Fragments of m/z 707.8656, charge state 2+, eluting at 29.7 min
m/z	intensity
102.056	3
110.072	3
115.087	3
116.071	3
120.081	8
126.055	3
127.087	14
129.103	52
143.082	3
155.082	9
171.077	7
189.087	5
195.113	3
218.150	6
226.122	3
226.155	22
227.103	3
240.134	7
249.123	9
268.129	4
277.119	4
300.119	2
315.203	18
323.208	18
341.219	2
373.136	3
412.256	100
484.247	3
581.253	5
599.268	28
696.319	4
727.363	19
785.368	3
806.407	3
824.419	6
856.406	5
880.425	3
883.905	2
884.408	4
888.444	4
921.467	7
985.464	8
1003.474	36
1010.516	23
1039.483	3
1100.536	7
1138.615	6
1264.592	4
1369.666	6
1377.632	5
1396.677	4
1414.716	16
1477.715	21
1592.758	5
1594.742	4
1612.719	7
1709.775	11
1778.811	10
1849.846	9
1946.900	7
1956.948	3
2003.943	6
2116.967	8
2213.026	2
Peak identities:
412.256,y4
1003.474,b8
599.268,int. PKEED
1010.516,y9
315.203,y3
323.208,int. PPK
1414.716,parent
249.123,a2
120.081,immonium F
985.464,b8-H2O
1100.536,b9
218.150,y2
1138.615,y10
696.319,int. PKEEDP
277.119,b2
888.444,b7
102.056,immonium E
785.368,y7
Matches:
  FEKPKEEDPPKA (99%)
Explained intensity: 48%
Cleavages seen: 7 of 11
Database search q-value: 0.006
Protein: Enamelin (ENAM, Q9NRM1)
Neutral mass: 1413.717 Da

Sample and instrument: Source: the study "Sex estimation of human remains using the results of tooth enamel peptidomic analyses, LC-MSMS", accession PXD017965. The sample derives from Homo sapiens. Sample details: material: tooth enamel (archaeological remains). Undigested sample; no protease applied. Recorded on Q Exactive.